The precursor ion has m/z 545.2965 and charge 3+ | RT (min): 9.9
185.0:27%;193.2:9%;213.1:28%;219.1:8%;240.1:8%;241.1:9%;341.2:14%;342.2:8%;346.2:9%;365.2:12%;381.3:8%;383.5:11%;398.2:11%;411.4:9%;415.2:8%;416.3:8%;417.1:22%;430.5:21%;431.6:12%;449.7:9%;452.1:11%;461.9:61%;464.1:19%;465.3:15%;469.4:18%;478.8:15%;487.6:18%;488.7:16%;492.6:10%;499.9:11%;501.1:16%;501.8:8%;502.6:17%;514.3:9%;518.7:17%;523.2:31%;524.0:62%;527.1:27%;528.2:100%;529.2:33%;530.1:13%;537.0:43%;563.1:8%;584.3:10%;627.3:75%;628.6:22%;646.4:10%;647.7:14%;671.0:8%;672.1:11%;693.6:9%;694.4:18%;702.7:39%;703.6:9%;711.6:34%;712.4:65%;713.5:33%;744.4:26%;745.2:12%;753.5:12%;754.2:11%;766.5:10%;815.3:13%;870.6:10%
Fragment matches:
ion	m/z
y(3) +AM[+15.9949]K	365.2
y(4) +Y	528.2
y(5) +V	627.3
y(7)++ +GH	411.4
y(8)++ +T	461.9
y(12)++	711.6
b(2) +LV	213.1
b(3) +Q	341.2
b(6) +KKD	712.4
b(12)++	671.0
b(13)++ +M[+15.9949]	744.4
b(6)-H2O	694.4
y(4) isotope	529.2
b(6) isotope	713.5
Best hit: LVQKKDTGHVYAM[+15.9949]K [confident]
Mods: oxidation on M13
Elemental formula: C72H120N20O21S
Explained intensity: 40%
Taxon: Mus musculus
Residues the ladder does not order: L1-V2, K4-D6, G8-H9

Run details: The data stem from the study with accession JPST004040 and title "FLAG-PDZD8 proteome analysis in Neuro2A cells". The sample material stems from Mus musculus. The proteins were cleaved with trypsin. Instrument and fragmentation method: LTQ Orbitrap, CID. Expect fragment mass errors of up to 0.5 m/z.